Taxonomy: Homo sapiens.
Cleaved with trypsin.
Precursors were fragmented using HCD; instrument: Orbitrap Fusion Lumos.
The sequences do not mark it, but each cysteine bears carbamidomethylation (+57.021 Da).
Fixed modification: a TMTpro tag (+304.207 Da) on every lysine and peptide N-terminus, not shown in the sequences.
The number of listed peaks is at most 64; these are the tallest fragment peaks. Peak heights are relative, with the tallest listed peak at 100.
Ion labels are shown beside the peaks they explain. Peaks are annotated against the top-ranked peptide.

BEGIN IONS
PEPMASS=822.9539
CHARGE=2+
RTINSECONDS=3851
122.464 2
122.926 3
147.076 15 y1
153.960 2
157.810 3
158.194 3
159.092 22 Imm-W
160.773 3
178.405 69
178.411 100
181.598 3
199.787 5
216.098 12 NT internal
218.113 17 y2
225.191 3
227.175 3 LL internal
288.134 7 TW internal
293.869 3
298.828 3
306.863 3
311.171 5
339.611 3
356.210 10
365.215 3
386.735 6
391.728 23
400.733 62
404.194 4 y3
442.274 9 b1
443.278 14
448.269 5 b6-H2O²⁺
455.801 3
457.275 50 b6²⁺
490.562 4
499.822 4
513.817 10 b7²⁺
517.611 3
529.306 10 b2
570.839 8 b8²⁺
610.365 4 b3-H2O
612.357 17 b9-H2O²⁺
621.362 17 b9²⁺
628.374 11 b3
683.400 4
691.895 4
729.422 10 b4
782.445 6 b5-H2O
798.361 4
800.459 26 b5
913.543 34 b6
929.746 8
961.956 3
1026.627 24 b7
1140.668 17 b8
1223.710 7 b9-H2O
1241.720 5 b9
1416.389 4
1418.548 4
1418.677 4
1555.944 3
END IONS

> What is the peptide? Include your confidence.
HSVTALLNTWAQ
Estimated confidence: near certain, 99%